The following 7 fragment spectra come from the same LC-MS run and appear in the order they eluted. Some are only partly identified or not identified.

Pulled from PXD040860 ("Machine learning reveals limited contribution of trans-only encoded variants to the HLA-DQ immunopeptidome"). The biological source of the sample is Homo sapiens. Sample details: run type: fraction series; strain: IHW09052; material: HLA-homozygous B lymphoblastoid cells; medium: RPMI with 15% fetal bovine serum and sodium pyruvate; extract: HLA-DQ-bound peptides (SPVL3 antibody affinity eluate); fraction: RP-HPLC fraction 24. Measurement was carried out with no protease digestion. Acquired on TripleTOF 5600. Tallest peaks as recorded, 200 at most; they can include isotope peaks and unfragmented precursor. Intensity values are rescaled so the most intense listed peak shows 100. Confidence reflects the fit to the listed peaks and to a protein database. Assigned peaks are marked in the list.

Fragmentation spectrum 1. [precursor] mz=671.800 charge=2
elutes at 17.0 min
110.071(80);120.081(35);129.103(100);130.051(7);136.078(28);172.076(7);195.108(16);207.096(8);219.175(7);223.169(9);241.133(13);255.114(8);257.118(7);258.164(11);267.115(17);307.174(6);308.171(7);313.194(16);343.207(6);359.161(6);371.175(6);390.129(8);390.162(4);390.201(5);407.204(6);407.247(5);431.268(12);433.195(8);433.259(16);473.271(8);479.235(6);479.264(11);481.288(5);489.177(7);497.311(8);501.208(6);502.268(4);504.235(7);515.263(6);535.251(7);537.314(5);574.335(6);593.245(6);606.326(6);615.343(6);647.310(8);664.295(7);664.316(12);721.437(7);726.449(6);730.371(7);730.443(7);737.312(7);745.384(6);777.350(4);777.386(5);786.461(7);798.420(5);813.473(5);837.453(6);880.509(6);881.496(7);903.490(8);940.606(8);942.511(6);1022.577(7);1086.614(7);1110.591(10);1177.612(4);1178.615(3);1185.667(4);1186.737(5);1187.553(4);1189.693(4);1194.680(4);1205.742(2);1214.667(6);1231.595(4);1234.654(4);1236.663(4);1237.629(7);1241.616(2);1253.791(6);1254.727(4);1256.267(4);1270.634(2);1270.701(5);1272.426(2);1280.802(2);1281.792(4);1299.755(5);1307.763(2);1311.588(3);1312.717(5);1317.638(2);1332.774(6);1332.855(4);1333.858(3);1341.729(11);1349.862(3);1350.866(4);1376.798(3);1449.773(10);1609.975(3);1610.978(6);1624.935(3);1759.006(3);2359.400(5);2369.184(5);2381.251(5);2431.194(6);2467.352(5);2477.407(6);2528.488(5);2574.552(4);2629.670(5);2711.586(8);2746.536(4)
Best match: no confident match
Measured neutral mass: 1341.585 Da

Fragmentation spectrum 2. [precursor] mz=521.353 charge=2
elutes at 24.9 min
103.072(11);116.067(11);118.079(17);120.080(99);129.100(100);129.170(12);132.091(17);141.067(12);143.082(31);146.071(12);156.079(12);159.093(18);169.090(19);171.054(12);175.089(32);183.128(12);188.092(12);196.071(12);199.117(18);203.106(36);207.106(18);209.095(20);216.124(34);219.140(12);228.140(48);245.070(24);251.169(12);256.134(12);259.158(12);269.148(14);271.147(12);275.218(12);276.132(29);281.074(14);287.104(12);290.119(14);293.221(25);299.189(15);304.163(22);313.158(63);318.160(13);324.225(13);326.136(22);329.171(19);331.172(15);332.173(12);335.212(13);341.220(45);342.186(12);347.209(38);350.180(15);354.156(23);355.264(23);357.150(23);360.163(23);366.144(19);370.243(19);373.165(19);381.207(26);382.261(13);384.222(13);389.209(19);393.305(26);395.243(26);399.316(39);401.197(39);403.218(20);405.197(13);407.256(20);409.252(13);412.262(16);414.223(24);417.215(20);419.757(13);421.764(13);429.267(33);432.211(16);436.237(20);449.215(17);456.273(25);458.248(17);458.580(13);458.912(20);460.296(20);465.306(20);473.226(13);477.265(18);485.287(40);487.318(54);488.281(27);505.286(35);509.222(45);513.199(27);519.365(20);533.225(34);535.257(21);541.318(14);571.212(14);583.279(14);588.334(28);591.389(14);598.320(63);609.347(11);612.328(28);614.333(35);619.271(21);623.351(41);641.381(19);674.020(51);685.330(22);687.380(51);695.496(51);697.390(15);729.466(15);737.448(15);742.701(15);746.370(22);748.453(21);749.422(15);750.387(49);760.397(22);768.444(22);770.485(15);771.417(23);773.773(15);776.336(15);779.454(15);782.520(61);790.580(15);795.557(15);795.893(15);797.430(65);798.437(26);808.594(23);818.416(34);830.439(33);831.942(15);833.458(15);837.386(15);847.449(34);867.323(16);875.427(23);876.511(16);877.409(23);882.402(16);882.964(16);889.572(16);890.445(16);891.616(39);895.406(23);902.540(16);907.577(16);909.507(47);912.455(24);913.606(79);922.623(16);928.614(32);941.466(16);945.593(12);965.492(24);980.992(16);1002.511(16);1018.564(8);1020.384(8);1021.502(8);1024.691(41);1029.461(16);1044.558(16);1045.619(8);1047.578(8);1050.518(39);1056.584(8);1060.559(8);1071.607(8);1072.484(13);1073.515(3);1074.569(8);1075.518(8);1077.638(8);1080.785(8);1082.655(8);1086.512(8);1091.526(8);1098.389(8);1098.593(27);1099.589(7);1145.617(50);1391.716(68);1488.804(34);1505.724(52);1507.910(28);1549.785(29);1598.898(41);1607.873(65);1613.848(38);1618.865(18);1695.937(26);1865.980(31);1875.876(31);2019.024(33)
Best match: unassigned
Measured neutral mass: 1040.691 Da

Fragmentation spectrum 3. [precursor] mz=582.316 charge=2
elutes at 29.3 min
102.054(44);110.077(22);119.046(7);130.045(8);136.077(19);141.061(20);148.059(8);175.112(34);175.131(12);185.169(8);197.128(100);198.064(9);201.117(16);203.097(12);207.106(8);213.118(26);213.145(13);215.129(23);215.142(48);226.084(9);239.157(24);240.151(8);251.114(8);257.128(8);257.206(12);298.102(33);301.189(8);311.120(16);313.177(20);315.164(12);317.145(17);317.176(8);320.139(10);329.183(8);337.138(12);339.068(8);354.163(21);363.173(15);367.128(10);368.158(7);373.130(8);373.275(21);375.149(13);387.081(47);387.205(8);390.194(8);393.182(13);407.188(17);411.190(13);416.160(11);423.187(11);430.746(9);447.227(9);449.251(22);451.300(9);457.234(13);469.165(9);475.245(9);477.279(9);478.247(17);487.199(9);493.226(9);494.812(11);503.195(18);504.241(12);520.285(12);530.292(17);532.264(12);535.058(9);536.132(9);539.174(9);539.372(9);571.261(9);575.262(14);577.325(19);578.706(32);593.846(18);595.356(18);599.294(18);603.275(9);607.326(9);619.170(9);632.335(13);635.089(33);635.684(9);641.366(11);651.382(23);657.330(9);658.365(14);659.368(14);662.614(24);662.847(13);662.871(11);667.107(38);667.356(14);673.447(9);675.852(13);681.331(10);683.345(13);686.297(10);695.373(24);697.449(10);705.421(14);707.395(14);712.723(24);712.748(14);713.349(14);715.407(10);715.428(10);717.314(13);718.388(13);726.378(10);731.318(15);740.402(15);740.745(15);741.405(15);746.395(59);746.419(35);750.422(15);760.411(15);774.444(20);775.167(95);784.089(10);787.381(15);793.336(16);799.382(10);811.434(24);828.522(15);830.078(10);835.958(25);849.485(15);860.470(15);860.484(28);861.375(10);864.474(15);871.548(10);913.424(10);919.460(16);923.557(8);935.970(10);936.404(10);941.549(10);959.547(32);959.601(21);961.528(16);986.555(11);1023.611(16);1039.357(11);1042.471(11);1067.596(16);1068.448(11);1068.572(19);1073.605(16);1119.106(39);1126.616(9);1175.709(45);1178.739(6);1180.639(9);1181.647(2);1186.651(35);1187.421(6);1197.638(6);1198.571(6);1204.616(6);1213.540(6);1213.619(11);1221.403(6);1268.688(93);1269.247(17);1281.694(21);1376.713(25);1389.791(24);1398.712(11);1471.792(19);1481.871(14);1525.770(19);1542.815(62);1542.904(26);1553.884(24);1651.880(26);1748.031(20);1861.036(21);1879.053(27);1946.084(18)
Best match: not identified
Measured neutral mass: 1162.617 Da

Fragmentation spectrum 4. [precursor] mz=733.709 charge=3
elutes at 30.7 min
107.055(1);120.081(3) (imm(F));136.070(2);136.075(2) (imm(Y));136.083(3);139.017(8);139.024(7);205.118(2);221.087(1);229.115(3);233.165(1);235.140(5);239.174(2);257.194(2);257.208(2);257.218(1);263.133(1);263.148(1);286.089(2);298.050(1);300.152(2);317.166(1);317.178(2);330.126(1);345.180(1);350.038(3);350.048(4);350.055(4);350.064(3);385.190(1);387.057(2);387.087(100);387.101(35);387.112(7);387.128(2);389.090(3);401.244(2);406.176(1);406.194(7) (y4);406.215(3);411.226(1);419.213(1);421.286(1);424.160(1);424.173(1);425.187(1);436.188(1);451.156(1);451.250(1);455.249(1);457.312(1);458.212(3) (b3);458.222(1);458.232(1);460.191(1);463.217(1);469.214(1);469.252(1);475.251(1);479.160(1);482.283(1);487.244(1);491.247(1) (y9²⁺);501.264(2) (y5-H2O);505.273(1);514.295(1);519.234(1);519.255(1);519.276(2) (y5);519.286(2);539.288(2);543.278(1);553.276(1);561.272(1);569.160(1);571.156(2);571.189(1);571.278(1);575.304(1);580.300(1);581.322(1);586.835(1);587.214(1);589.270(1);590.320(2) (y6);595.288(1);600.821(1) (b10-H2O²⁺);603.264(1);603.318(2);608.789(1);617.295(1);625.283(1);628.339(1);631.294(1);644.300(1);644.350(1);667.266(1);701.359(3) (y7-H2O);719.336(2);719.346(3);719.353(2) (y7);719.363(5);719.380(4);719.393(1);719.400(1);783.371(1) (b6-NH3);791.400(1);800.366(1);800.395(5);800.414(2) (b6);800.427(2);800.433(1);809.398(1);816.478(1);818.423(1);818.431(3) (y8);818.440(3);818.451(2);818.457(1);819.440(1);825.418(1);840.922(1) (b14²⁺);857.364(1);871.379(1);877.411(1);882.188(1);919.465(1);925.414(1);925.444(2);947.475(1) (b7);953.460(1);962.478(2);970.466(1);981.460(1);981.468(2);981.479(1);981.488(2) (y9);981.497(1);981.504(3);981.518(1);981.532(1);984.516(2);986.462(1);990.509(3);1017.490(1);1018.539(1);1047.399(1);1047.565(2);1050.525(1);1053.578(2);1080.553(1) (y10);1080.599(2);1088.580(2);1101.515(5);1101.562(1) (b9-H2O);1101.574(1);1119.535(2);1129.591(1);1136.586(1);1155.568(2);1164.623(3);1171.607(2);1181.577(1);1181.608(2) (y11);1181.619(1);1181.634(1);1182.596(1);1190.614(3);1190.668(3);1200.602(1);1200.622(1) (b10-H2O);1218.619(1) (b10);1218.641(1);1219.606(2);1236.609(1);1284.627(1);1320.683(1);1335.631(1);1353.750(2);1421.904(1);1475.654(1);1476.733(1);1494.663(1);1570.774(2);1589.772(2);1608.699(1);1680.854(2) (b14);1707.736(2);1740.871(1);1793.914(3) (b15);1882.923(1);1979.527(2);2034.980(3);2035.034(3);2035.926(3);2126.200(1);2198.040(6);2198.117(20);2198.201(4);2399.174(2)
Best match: WDRVKDFATVYVEAIKDSG, probability 0.90
Taxon: Bos taurus; Measured neutral mass: 2198.105 Da

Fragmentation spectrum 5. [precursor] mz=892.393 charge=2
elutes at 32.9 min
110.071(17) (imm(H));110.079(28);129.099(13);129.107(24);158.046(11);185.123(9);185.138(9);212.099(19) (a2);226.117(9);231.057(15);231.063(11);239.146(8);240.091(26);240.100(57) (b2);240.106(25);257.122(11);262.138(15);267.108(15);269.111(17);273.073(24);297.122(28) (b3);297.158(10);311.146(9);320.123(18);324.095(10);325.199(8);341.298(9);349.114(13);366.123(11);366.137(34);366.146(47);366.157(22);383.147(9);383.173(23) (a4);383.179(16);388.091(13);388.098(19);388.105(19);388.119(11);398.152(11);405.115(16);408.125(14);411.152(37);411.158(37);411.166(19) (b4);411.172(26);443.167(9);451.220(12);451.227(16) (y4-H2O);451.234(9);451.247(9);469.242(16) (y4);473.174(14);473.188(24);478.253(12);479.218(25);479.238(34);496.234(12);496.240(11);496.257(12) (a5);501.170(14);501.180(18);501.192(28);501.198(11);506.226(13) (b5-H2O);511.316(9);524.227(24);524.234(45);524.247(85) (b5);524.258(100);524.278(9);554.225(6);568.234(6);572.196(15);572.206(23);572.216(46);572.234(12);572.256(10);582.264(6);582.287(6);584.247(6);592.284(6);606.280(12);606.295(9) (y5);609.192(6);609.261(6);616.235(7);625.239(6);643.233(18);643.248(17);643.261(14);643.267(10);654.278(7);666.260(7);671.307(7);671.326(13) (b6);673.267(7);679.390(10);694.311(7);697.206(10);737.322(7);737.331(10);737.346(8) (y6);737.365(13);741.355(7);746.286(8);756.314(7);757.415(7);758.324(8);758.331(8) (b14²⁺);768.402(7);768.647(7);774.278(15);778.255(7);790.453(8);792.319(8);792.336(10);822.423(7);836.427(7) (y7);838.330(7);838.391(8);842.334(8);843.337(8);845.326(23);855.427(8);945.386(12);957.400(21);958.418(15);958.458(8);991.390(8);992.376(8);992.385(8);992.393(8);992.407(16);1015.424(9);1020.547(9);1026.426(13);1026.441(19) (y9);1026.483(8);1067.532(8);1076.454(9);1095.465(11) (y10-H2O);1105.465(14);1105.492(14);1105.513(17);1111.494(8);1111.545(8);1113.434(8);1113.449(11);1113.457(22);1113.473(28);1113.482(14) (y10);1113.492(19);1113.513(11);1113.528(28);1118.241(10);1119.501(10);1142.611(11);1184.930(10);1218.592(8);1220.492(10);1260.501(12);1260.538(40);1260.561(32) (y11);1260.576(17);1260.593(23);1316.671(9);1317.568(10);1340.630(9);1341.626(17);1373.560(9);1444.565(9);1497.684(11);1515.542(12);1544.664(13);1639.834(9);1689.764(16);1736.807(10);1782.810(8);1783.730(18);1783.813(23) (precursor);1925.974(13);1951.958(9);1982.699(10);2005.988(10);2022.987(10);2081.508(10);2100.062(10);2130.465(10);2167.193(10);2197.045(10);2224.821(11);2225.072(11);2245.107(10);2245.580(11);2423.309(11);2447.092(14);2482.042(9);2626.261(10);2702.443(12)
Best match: (pyro)-QQGNIFSCSVMHEALH, probability 0.90
Taxon: Homo sapiens; Measured neutral mass: 1782.771 Da

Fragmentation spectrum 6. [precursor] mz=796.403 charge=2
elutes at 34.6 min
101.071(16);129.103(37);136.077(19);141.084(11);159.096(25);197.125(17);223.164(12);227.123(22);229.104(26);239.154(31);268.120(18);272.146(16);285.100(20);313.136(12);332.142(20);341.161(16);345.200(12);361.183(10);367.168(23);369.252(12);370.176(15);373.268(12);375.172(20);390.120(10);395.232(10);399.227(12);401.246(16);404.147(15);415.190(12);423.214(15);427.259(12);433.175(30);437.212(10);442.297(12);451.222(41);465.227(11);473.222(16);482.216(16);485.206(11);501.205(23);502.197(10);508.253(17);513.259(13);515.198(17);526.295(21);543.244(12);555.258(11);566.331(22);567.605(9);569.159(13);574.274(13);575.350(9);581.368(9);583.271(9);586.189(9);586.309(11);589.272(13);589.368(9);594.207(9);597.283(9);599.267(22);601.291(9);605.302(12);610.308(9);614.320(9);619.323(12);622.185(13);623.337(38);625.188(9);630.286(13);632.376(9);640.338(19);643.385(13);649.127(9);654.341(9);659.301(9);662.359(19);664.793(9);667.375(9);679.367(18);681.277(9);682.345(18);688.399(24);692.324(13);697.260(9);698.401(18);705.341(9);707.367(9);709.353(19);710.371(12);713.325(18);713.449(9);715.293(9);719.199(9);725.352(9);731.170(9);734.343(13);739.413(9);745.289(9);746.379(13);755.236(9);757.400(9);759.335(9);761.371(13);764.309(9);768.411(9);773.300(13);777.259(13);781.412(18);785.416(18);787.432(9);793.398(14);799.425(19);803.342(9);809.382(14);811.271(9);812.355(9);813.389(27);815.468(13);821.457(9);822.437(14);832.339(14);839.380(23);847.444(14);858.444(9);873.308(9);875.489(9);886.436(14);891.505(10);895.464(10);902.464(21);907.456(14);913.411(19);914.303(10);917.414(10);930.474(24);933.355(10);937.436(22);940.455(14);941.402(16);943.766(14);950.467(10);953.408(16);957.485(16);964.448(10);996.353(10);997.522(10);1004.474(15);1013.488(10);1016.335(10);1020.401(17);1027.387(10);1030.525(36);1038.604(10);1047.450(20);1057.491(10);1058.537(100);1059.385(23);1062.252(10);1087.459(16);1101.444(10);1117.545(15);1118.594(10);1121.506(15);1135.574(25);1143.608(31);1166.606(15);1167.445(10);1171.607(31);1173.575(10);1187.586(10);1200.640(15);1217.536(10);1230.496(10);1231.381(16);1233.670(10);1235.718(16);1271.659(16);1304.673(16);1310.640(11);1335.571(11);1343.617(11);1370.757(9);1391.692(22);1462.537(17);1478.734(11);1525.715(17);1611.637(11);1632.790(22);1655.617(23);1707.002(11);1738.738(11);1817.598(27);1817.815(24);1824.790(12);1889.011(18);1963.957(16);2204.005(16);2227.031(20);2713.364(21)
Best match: unassigned
Measured neutral mass: 1590.791 Da

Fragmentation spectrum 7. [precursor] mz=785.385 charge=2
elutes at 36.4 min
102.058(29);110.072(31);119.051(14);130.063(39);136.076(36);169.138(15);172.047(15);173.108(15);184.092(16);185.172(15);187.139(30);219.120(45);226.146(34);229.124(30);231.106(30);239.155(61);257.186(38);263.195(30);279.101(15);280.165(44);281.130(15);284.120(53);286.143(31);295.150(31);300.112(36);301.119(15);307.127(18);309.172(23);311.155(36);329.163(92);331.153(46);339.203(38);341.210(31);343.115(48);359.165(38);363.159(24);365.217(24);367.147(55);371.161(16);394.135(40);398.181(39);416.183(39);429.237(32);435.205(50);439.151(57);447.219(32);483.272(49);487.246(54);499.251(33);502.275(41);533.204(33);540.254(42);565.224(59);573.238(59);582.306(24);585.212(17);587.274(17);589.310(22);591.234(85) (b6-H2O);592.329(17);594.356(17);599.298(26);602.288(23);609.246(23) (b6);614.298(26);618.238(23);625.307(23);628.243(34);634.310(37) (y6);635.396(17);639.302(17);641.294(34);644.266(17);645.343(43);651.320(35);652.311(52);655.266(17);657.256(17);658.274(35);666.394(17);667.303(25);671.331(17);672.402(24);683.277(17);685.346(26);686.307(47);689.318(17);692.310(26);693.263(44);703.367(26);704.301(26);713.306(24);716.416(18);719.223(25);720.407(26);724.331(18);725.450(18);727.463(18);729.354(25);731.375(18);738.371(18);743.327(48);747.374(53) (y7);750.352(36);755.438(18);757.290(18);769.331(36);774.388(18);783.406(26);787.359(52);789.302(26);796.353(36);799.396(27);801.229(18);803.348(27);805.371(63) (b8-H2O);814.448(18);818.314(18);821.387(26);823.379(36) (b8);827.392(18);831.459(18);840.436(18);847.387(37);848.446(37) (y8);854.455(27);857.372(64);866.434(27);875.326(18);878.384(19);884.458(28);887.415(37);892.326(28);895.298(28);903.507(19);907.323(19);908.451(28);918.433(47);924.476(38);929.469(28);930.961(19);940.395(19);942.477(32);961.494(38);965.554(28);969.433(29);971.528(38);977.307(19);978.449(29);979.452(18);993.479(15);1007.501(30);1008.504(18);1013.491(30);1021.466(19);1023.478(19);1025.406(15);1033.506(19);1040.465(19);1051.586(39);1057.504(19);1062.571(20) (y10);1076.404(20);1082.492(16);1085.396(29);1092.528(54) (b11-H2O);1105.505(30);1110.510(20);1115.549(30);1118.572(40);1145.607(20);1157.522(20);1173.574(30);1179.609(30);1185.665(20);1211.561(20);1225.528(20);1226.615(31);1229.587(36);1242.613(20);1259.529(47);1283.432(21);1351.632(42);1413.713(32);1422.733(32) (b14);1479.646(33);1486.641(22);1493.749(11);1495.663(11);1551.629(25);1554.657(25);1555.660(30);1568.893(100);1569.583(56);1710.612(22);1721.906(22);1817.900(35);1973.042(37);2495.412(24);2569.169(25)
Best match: SGTDFTLTISSLQAE, probability 0.40
Measured neutral mass: 1568.755 Da